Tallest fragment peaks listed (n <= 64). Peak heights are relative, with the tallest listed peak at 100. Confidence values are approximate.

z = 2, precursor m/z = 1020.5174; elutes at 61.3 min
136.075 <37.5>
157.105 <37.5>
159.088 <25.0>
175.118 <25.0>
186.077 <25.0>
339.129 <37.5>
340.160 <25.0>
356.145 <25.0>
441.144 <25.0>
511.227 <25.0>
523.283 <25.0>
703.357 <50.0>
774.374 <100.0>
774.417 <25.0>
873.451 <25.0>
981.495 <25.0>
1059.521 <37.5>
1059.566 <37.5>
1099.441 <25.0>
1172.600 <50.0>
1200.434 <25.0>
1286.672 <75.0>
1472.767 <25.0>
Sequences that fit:
- LDPGQGWNLWVAPGTAMAR - fairly confident, 90%
PTMs: none; Molecular formula: C92H138N26O25S; Calculated monoisotopic mass: 2039.0047 Da; Intensity explained: 35%; Bond coverage: 6 of 18; Precursor neutral mass: 2039.020 Da; Order taken from the database: L1-G6, N8-L9, V11-A12, P13-A18
What each peak is: y1 (175.12), internal-PGQG (340.16), y7 (703.36), y9 (873.45), b9 (981.50), y10 (1059.52), y12 (1286.67), y13 (1472.77)

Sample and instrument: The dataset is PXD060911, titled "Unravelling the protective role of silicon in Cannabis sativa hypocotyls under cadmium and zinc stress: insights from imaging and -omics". Taxon: Cannabis sativa. Conditions of this sample: material: hypocotyl; treatment: cadmium + silicon. The enzyme used for digestion was trypsin. Measured on TripleTOF 6600 (CID).